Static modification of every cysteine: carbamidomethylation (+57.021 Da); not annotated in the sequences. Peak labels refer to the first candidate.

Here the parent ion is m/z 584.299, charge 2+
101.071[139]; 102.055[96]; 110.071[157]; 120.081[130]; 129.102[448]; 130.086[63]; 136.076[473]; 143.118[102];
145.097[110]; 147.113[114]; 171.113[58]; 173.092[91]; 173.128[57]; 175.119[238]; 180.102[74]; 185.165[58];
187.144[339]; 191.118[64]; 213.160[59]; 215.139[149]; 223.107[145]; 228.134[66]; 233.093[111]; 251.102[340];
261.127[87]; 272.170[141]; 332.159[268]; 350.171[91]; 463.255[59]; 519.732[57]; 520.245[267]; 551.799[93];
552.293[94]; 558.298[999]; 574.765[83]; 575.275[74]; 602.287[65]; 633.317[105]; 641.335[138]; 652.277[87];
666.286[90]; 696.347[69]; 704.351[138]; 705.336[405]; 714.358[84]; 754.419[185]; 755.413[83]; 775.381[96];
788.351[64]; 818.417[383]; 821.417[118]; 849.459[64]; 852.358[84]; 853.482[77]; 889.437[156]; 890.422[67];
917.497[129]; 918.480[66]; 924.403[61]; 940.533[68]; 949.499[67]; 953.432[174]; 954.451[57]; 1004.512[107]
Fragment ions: 558.30 y5, 136.08 imm. Y, 705.34 y6, 818.42 y7, 251.10 b2, 332.16 b3-H2O, 175.12 y1, 754.42 y7-CH4SO, 223.11 a2, 641.34 y6-CH4SO, 233.09 b2-H2O, 145.10 int. TA-CO, 1004.51 y9, 552.29 precursor-CH4SO++, 173.09 int. TA, 350.17 b3, 261.13 int. LM[Oxidation], 853.48 y8-CH4SO, 213.16 int. VL, 463.26 b4, 185.17 int. VL-CO
Possible identities:
1. YSVLM[Oxidation]PNTAR, 0.90
Intensity explained: 49%; Cleavages seen: 6 of 9; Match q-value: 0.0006; Precursor neutral mass: 1166.583 Da

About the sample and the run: Proteins were digested with trypsin. The mass spectrometer used was Orbitrap Exploris 480, with HCD as the fragmentation method.